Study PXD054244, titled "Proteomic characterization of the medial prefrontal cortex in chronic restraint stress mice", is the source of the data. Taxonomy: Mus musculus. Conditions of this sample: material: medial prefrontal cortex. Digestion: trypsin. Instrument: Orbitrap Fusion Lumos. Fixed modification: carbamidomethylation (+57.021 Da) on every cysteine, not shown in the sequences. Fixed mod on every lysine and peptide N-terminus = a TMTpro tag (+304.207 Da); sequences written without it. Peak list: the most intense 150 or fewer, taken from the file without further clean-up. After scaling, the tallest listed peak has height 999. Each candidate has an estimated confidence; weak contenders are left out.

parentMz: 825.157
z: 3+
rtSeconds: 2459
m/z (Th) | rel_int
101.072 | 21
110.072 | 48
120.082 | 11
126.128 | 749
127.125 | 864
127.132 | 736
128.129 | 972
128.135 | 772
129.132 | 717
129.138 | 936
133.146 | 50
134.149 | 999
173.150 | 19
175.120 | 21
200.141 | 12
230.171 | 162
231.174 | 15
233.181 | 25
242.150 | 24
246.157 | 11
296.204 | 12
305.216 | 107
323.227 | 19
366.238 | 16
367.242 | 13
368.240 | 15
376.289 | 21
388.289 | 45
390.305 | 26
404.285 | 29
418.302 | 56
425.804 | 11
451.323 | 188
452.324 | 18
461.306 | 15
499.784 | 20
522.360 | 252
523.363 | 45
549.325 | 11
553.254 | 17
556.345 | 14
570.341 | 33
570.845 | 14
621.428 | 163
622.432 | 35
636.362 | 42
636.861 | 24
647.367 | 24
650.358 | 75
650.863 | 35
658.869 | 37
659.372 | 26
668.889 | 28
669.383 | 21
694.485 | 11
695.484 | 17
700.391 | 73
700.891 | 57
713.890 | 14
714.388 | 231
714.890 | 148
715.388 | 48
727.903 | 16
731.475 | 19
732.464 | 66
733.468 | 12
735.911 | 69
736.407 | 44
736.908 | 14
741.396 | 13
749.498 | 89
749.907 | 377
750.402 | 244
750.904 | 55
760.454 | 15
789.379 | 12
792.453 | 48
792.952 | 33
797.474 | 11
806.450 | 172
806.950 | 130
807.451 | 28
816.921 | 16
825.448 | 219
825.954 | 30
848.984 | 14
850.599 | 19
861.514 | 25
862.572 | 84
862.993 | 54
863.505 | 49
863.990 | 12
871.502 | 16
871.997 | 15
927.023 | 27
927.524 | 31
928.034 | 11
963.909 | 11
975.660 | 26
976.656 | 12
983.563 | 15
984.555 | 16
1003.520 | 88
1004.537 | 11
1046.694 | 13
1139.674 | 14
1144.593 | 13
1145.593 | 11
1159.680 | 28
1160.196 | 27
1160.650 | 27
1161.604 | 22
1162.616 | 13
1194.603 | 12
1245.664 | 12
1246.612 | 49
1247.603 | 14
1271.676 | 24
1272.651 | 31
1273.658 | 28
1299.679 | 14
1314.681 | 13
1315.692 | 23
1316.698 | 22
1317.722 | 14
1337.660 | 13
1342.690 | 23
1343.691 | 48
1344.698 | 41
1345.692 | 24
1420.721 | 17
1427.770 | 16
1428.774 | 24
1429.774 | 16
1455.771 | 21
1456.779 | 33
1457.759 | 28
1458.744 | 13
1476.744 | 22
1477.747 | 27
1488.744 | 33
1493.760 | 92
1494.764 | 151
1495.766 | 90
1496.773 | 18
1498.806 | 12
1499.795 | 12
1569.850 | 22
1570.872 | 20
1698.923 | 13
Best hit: LKCECQALLQVAK - confident
Modifications: only the fixed ones
Formula: C90[13C]21H192N22[15N]6O29S2
Monoisotopic mass: 2472.4378 Da
Share of listed intensity explained: 77%
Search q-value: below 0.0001
Order not shown by the fragments: C3-E4
Assigned peaks: 101.072 is imm(Q) | 126.128 is tag reporter | 127.125 is tag reporter | 127.132 is tag reporter | 128.129 is tag reporter | 128.135 is tag reporter | 129.132 is tag reporter | 129.138 is tag reporter | 133.146 is tag reporter | 134.149 is tag reporter | 242.150 is internal LQ | 305.216 is whole tag | 390.305 is a1 | 418.302 is b1 | 425.804 is b2++ | 451.323 is y1 | 452.324 is y1 isotope | 522.360 is y2 | 523.363 is y2 isotope | 570.341 is b4++ | 570.845 is b4++ isotope | 621.428 is y3 | 622.432 is y3 isotope | 650.358 is b5++ | 650.863 is b5++ isotope | 714.388 is b6++ | 714.890 is b6++ isotope | 715.388 is b6++ 2nd isotope | 731.475 is y4-H2O | 732.464 is y4-NH3 | 733.468 is y4-NH3 isotope | 741.396 is b7-NH3++ | 749.907 is b7++ | 750.402 is b7++ isotope | 750.904 is b7++ 2nd isotope | 806.450 is b8++ | 806.950 is b8++ isotope | 807.451 is b8++ 2nd isotope | 850.599 is b2 | 862.572 is y5 | 862.993 is b9++ | 927.023 is b10++ | 927.524 is b10++ isotope | 975.660 is y6 | 976.656 is y6 isotope | 1046.694 is y7 | 1139.674 is b4 | 1427.770 is b6 | 1428.774 is b6 isotope | 1429.774 is b6 2nd isotope | 1498.806 is b7